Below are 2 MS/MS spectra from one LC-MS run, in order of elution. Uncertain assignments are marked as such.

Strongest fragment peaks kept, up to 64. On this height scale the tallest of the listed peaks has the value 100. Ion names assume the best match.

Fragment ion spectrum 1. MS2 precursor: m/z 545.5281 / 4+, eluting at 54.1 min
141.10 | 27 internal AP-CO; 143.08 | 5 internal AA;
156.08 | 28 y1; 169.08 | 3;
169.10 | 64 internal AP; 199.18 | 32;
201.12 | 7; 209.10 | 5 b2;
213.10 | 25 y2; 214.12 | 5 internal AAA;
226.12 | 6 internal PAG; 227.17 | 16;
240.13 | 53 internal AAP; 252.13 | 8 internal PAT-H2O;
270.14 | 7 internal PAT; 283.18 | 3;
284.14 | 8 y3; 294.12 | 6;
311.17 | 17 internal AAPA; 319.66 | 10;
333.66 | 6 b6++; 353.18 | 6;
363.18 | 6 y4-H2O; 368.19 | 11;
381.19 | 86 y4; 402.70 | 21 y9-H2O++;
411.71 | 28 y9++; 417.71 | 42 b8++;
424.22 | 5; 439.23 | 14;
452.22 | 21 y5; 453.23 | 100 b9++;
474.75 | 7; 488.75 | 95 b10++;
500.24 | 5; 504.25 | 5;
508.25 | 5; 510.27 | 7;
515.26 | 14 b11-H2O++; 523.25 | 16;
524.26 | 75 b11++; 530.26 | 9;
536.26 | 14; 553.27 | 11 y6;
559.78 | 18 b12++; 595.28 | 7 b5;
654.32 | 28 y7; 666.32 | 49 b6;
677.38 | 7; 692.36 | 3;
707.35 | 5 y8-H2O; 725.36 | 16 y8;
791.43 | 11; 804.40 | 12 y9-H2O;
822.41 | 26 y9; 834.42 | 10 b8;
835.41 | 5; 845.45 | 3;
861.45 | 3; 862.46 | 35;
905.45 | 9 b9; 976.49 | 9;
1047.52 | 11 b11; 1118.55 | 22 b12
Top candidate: HAK[+58.0055]EAAPAAAAAPAAPATTAPAGH
Confidence: 0.70

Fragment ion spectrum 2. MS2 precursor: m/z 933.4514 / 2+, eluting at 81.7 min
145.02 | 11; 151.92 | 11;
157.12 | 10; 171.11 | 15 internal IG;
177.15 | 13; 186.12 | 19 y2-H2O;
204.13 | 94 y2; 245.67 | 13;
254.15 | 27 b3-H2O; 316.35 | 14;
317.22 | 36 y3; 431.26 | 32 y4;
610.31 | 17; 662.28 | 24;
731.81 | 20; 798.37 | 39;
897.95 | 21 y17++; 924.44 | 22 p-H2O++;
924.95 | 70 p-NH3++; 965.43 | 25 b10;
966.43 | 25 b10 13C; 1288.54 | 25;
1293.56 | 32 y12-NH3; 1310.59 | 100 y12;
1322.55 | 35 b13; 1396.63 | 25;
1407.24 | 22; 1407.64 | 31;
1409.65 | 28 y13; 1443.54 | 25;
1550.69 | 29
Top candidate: ASIGQVGNTDNENINLGK, carrying a sodium ion in place of a proton (+21.982 Da) at an undetermined site
Confidence: 0.40

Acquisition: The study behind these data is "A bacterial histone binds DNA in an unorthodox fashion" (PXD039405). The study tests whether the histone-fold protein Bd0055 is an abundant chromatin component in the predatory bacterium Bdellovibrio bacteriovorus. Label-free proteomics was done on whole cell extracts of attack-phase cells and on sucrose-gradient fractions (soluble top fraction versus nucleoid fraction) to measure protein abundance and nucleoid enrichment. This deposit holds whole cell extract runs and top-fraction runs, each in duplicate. The proteins underwent trypsin digestion. Peptides were fragmented with HCD.